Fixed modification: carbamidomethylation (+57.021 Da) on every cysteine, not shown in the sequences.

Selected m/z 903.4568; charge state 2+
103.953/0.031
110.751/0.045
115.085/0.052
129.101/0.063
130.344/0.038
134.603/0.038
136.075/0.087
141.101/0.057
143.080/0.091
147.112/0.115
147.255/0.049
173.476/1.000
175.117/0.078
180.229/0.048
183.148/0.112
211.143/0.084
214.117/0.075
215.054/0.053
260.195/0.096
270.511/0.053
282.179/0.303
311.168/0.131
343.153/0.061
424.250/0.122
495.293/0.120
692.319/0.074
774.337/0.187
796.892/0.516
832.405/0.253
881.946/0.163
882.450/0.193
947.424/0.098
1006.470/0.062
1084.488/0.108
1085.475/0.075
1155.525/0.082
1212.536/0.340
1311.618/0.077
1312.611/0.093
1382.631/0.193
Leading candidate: (carb)-VAPLAVGAHNADEEELK
Conf.: 0.90
Modified residues: carbamylation on the N-terminus; Monoisotopic mass: 1804.8955 Da; Explained intensity: 57%; Cleavages seen: 11 of 16; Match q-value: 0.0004
Matched peaks:
103.953/0.031 "?"
110.751/0.045 "?"
115.085/0.052 "a1"
129.101/0.063 "y1-H2O"
130.344/0.038 "?"
134.603/0.038 "?"
136.075/0.087 "?"
141.101/0.057 "?"
143.080/0.091 "b1"
147.112/0.115 "y1"
147.255/0.049 "?"
173.476/1.000 "?"
175.117/0.078 "?"
180.229/0.048 "?"
183.148/0.112 "int PL-CO"
211.143/0.084 "int PL"
214.117/0.075 "b2"
215.054/0.053 "?"
260.195/0.096 "y2"
270.511/0.053 "?"
282.179/0.303 "int APL"
311.168/0.131 "b3"
343.153/0.061 "?"
424.250/0.122 "b4"
495.293/0.120 "b5"
692.319/0.074 "?"
774.337/0.187 "?"
796.892/0.516 "y15^2"
832.405/0.253 "y16^2"
881.946/0.163 "?"
882.450/0.193 "?"
947.424/0.098 "y8"
1006.470/0.062 "?"
1084.488/0.108 "y9"
1085.475/0.075 "?"
1155.525/0.082 "y10"
1212.536/0.340 "y11"
1311.618/0.077 "y12"
1312.611/0.093 "y12 iso1"
1382.631/0.193 "y13"

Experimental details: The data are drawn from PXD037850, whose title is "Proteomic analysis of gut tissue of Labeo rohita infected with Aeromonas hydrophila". The sample was obtained from Labeo rohita. Proteomic comparison of intestine tissue of Labeo rohita (rohu) infected with Aeromonas hydrophila versus PBS-injected controls, sampled 48 hours after challenge. Label-free discovery proteomics on four pooled samples per group, with targeted SRM validation. Conditions of this sample: material: intestine tissue; treatment: vehicle (PBS injection); time: 48 hours post infection. Digestion protease: trypsin. Precursors were fragmented using HCD; instrument: Orbitrap Fusion.